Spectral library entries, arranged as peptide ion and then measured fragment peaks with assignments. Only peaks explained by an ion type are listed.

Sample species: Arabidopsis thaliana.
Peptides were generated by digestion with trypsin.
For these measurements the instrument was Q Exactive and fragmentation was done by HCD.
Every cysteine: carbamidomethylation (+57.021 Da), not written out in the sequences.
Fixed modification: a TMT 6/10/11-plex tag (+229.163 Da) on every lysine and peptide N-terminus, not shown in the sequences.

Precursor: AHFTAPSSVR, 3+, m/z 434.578
110.072 59 immonium H
112.088 5 immonium R-NH3
120.081 100 immonium F
158.094 9 y1-NH3
175.120 38 y1
219.638 10 b2++
230.171 50 tag ion
272.124 4 int(PSS)
273.158 9 y5++
273.212 5 a1
301.209 23 b1
334.691 17 b4-H2O++
343.697 10 b4++
361.220 5 y3
410.274 13 a2
438.268 59 b2
448.253 16 y4
527.296 4 y5-H2O
528.276 6 y5-NH3
545.305 34 y5
585.342 6 b3
616.345 13 y6
717.393 8 y7
Probability correct: 90%